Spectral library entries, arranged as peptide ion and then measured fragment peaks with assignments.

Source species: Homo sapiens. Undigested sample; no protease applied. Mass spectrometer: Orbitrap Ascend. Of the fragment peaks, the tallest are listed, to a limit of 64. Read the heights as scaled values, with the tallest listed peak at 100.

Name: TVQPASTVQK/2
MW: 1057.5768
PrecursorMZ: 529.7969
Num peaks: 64
129.10 8 y(1)-H2O
130.09 6 y(1)-NH3
136.08 2
147.11 5 y(1)
171.15 10
173.13 36 a(2)
173.14 2
199.14 3
201.12 11 b(2)
209.09 2
212.10 3
230.15 3
248.16 10
256.13 2 int(PAS)
257.16 2 y(2)-H2O
258.15 3 y(2)-NH3
275.17 4 y(2)
313.15 3
329.18 7 b(3)
339.17 2
362.20 2
374.24 2 y(3)
431.22 2
434.72 2
441.24 6
442.23 2
450.20 2
456.24 2 int(PASTV)
459.26 63
475.29 4 y(4)
480.75 4
486.29 2
502.24 2
521.77 2
549.27 2
562.32 7 y(5)
584.30 3 b(6)
601.31 100
614.27 2
633.35 7 y(6)
659.28 2
660.29 6
698.36 2
713.36 3
730.41 84 y(7)
733.34 3
742.76 2
773.89 2
784.41 4 b(8)
812.33 2
812.41 21
840.46 48 y(8)-H2O
841.44 23 y(8)-NH3
843.41 4
844.41 9
858.47 13 y(8)
861.42 17
885.46 5
895.45 2 b(9)-NH3
913.46 9
931.47 4
943.46 4
960.49 6
1041.55 11
Match probability: 0.99